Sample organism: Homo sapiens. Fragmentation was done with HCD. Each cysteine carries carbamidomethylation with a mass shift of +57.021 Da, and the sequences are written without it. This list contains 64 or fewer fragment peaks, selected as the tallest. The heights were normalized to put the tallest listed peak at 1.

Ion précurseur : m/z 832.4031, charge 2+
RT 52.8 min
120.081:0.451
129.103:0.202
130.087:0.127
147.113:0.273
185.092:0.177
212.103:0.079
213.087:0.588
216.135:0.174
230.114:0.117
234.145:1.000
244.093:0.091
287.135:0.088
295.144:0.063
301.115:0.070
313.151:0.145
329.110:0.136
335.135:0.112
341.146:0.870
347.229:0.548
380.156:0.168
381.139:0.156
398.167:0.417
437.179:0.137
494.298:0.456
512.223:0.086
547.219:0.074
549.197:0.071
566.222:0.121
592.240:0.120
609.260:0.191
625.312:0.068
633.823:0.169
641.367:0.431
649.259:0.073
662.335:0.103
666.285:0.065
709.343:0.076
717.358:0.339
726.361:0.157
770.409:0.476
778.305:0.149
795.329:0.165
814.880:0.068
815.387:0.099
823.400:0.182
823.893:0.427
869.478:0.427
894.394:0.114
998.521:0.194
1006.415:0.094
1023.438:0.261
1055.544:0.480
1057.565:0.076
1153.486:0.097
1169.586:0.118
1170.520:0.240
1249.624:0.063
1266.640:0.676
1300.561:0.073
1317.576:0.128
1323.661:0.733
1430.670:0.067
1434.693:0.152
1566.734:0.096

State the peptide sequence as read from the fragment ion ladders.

From precursor m/z 832.4031 and charge 2+, the neutral mass comes to 1662.792 Da.

From the C-terminus, the y series, with water plus one proton (19.018) as its origin:
y1 147.113: +128.095 = K
y2 234.145: +87.032 = S
y3 347.229: +113.084 = L/I
y4 494.298: +147.069 = F
y5 641.367: +147.069 = F
y6 770.409: +129.042 = E
y7 869.478: +99.069 = V
y8 998.521: +129.043 = E
y9 1055.544: +57.023 = G
y10 1169.586: +114.042 = N
y11 1266.640: +97.054 = P
y12 1323.661: +57.021 = G
y14 1566.734: +243.073 = a gap that fits D + Q, or E + N (order open)
Between the last y ion and the whole peptide (MH+): 97.06 = P

b ladder, read from the N-terminal end, beginning with a proton (1.007):
b2 213.087: +212.080 = a gap that fits D + P (order open)
b3 341.146: +128.059 = Q
b4 398.167: +57.021 = G
b6 609.260: +211.093 = a gap that fits N + P (order open)
b7 666.285: +57.025 = G
b8 795.329: +129.044 = E
b9 894.394: +99.065 = V
b10 1023.438: +129.044 = E
b12 1317.576: +294.138 = possibly F + F
b13 1430.670: +113.094 = L/I
Delta (MH+ - H2O - last b): 215.12 = a gap that fits K + S (order open)

Joining the ladders at b 213.087 and y 1566.734: 115.01 = D

The spectrum is assigned to PDQGPNGEVEFFLSK, calculated mass 1662.789 Da. The mass differences alone cannot distinguish L from I.

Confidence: very high
Peak identities: 147.113 y1, 234.145 y2, 347.229 y3, 494.298 y4, 641.367 y5, 770.409 y6, 869.478 y7, 998.521 y8, 1055.544 y9, 1169.586 y10, 1266.640 y11, 633.823 y11²⁺, 1323.661 y12, 662.335 y12²⁺, 726.361 y13²⁺, 1566.734 y14, 213.087 b2, 341.146 b3, 398.167 b4, 609.260 b6, 666.285 b7, 795.329 b8, 894.394 b9, 1023.438 b10, 1317.576 b12, 1430.670 b13, 129.103 y1-H2O, 130.087 y1-NH3, 216.135 y2-H2O, 625.312 y11-NH3²⁺, 1434.693 y13-NH3, 717.358 y13-H2O²⁺, 380.156 b4-H2O, 381.139 b4-NH3, 592.240 b6-NH3, 649.259 b7-NH3, 778.305 b8-NH3, 1006.415 b10-NH3, 1153.486 b11-NH3, 1300.561 b12-NH3, 185.092 a2, 313.151 a3, 823.400 precursor-H2O²⁺, 823.893 precursor-NH3²⁺, 212.103 int(PN), 244.093 int(DQ), 295.144 int(FF), 301.115 int(DQG), 120.081 F immonium